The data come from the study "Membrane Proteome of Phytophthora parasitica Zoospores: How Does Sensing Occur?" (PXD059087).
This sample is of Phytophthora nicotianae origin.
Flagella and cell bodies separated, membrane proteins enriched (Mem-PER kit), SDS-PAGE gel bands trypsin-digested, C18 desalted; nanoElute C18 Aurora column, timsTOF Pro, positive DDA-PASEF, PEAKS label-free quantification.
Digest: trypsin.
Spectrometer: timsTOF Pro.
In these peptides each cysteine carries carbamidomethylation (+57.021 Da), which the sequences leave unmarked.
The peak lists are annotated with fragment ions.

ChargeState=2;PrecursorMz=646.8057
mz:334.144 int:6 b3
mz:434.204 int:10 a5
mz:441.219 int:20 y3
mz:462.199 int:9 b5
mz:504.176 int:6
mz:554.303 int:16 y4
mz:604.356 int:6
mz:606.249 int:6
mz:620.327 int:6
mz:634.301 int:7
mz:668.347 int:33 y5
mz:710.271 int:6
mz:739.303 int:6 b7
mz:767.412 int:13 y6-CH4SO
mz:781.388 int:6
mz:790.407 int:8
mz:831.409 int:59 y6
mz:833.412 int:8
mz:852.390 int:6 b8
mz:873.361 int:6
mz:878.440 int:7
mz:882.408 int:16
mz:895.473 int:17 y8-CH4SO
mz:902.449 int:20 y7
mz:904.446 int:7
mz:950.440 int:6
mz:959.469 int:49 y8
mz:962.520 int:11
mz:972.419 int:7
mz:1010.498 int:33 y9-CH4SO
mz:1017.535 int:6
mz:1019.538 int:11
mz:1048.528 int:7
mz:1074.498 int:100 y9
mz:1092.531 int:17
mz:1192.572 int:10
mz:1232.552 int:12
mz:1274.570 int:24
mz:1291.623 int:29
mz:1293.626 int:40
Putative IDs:
1) AFDGAYNIFM(ox)K, 99%
Modified residues: oxidation on M10
Formula: C60H85N13O17S
Calculated mass: 1291.5907 Da
Precursor error: +4.7 ppm
Bond coverage: 7 of 10
Protein match: Cytochrome b-c1 complex subunit 9 (AM587_10005252, W2GPN1)
Neutral mass: 1291.597 Da
Termini: one end was not made by the enzyme
Order not shown by the fragments: A1-F2, F9-K11